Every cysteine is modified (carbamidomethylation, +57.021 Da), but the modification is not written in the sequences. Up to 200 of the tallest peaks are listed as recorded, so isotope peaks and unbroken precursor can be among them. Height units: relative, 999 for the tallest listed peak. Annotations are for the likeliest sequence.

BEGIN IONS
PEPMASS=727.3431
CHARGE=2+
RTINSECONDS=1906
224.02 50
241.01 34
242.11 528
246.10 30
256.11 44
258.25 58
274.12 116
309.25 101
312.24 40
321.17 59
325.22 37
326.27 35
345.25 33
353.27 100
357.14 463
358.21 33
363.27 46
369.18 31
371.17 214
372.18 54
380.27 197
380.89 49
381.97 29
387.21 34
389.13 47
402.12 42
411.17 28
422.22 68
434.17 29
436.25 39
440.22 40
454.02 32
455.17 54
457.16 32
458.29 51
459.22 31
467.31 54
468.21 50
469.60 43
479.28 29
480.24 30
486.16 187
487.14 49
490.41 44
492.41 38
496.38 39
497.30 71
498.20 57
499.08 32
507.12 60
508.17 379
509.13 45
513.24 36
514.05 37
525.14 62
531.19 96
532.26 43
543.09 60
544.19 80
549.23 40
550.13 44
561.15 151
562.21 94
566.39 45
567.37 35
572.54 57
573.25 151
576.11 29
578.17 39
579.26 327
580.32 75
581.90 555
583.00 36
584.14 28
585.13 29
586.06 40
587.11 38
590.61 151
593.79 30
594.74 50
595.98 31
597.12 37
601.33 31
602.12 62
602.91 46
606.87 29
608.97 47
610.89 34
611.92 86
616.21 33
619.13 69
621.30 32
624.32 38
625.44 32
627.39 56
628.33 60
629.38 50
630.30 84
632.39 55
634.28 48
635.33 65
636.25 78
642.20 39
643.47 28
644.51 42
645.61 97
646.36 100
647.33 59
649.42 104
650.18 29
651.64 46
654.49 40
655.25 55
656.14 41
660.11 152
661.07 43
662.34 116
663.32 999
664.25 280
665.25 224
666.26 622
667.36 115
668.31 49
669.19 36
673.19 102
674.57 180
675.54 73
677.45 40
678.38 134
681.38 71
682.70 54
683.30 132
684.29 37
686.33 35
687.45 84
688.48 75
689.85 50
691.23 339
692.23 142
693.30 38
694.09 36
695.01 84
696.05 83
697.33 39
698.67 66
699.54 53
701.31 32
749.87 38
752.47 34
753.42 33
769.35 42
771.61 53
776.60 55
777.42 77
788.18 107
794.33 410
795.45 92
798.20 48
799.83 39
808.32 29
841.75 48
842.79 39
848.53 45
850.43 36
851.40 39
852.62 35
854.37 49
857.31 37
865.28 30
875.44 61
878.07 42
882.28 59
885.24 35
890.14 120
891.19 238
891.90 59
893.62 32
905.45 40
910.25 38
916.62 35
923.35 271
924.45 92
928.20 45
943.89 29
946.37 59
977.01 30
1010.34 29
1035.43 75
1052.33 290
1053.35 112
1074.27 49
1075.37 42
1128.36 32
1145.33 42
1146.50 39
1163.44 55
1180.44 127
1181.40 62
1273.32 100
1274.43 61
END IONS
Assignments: 666.26 = y6+; 581.90 = y10-H2O++; 794.33 = y7+; 508.17 = y4+; 579.26 = y5+; 1052.33 = y9+; 923.35 = y8+; 380.27 = y3+; 660.11 = b5+; 590.61 = y10++; 561.15 = y5-H2O+; 1180.44 = y10+; 274.12 = b2+; 667.36 = y6+ isotope; 1053.35 = y9+ isotope; 788.18 = b6+; 309.25 = y2+; 1273.32 = b11+; 531.19 = b4+; 795.45 = y7+ isotope; 924.45 = y8+ isotope; 580.32 = y5+ isotope; 1181.40 = y10+ isotope; 1274.43 = b11+ isotope; 946.37 = b8+; 1074.27 = b9+; 509.13 = y4+ isotope; 661.07 = b5+ isotope; 532.26 = b4+ isotope; 1145.33 = b10+; 402.12 = b3+; 642.20 = b5-H2O+; 1146.50 = b10+ isotope; 1128.36 = b10-NH3+
Best candidate: SWQEEQSAQAQR(+6.02)
Assignment confidence: 99%
Alternative assignments: none found
Mods: a heavy SILAC label on R12 | Chemical formula: C53[13C]6H90N20O23 | Theoretical neutral mass: 1452.6689 Da | Share of listed intensity explained: 31% | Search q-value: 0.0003 | Protein: Calcium-binding and coiled-coil domain-containing protein 1 (CALCOCO1, Q9P1Z2) | Precursor neutral mass: 1452.672 Da | Order taken from the database: S1-W2

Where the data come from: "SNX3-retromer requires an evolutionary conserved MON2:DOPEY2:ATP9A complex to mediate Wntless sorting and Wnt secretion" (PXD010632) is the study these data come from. Sample: Homo sapiens. The sample: strain: RPE-1; material: cell lysate; extract: GFP nanotrap immunoprecipitation; silac channels: GFP (light), GFP-SNX3 (medium), GFP-SNX12 (heavy). Proteolytic enzyme: trypsin. Fragment spectra were generated by CID and measured on LTQ Orbitrap Velos. Fragment masses are of low resolution, good to about 0.5 m/z.